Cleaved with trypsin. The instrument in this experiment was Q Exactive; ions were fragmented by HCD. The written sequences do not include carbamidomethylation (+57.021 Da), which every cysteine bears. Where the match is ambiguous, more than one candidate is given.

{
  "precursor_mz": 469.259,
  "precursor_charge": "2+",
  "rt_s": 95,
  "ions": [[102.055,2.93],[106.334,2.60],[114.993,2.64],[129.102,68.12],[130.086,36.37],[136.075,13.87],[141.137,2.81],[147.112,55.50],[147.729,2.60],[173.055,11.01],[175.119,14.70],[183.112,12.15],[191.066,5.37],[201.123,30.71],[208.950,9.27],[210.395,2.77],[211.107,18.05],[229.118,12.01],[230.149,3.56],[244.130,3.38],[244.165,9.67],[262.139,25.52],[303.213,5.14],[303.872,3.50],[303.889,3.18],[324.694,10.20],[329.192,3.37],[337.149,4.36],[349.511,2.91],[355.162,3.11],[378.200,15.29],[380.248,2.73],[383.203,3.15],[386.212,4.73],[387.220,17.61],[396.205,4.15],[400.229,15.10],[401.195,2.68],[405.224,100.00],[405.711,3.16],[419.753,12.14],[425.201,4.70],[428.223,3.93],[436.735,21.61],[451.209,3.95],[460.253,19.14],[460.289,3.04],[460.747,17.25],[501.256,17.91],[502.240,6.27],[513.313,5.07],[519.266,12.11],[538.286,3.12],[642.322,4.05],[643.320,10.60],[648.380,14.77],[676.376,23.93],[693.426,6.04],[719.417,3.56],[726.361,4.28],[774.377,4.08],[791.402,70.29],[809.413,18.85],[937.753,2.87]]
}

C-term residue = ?
K, lysine.

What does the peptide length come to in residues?
It has 7 residues.

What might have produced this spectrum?
KRDIYDK - 0.99

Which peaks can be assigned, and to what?
b6 at 791.40, y1-H2O at 129.10, y1 at 147.11, y1-NH3 at 130.09, y2 at 262.14, b5 at 676.38, p-H2O++ at 460.25, y6 at 809.41, p-NH3++ at 460.75, b3 at 400.23, a5 at 648.38, imm Y at 136.08, b4 at 513.31, y3 at 425.20, b6++ at 396.21, b6-NH3 at 774.38, y2-H2O at 244.13, b3-NH3 at 383.20, y4 at 538.29